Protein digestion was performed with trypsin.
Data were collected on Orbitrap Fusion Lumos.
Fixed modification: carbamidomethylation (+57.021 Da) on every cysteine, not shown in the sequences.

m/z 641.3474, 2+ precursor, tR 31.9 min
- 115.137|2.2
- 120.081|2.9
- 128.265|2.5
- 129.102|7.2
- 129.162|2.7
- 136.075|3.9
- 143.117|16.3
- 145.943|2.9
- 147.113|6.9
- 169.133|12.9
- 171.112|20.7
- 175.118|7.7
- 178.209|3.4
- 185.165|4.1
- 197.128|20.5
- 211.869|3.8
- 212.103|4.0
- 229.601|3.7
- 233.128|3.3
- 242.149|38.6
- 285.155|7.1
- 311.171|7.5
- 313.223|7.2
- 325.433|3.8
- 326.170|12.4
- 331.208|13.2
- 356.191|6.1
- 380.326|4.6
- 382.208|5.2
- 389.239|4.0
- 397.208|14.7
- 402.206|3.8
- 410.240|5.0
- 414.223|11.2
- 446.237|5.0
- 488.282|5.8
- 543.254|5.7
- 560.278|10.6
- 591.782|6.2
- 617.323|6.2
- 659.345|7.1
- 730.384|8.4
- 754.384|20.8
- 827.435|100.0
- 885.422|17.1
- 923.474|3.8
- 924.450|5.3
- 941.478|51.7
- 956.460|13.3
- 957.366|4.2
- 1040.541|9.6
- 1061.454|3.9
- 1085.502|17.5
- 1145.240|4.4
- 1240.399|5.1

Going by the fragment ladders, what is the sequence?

The precursor at m/z 641.3474, charge 2+, has a neutral mass of 1280.680 Da.

y-ion series, C-terminus onward, starting at 19.018 (water plus a proton):
y1 175.118: +156.100 = R
y(n) 331.208: +156.090 = a gap that fits R, or G + V (order open)
y(n) 446.237: +115.029 = D
y(n) 560.278: +114.041 = N
y(n) 659.345: +99.067 = V
y(n) 730.384: +71.039 = A
y(n) 827.435: +97.051 = P
y(n) 941.478: +114.043 = N
y(n) 1040.541: +99.063 = V
What remains between the final y ion and the whole peptide (MH+)? 241.15 = a gap that fits L/I + Q (order open)

b series (read from the N-terminus; start 1.007, a proton):
b2 171.112: +170.105 = a gap that fits A + V, or G + L/I (order open)
b3 242.149: +71.037 = A

These steps get as far as [170.105]AVNPAVND[156.090]R, leaving the gaps open.

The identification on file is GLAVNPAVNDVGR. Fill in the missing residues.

GL accounts for the 170.105 gap (calc. 170.106).
VG accounts for the 156.090 gap (calc. 156.090).
Total: 1280.684 Da calculated, 1280.680 Da from the precursor.

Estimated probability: 0.99
Assigned peaks: 143.117 is a2, 171.112 is b2, 175.118 is y1, 212.103 is internal NP, 242.149 is b3, 285.155 is internal AVN, 311.171 is internal VNP, 331.208 is y3, 382.208 is internal AVNP, 414.223 is y8++, 446.237 is y4, 543.254 is y5-NH3, 560.278 is y5, 659.345 is y6, 730.384 is y7, 827.435 is y8, 923.474 is y9-H2O, 924.450 is y9-NH3, 941.478 is y9, 1040.541 is y10